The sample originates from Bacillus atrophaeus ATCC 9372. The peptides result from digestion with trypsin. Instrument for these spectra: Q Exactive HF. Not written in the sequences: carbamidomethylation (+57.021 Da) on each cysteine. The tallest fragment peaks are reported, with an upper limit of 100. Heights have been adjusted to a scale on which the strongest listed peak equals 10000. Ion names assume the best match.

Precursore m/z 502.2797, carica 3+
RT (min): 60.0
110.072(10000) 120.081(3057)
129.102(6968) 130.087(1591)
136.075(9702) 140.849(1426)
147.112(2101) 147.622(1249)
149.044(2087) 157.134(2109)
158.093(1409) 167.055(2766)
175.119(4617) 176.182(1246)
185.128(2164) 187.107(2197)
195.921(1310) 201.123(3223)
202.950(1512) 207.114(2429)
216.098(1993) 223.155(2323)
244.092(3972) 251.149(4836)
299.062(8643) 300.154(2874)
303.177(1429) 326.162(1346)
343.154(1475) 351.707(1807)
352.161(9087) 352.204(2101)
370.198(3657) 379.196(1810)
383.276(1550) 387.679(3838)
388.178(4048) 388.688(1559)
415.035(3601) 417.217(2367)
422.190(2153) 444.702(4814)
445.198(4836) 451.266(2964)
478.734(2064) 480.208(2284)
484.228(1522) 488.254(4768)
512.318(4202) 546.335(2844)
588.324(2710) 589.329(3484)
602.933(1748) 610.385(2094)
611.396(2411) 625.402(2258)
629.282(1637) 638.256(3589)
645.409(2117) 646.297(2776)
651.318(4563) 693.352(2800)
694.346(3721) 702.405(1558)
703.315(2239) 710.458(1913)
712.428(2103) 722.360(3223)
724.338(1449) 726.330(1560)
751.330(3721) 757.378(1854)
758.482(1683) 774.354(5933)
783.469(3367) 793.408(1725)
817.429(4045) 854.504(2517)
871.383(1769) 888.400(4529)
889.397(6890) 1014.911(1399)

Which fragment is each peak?
136.075 -> imm. Y | 488.254 -> y(4) | 175.119 -> y(1) | 651.318 -> y(5) | 512.318 -> b(4) | 783.469 -> b(7) | 722.360 -> y(6) | 854.504 -> b(8) | 417.217 -> y(3) | 625.402 -> b(5) | 712.428 -> b(6) | 388.688 -> y(7)-NH3^2+ | 383.276 -> b(3) | 303.177 -> y(2) | 158.093 -> y(1)-NH3 | 326.162 -> y(5)^2+

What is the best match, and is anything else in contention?
RIIELSAAYANQR
Confidence in the match: 0.99
Other possibilities: none close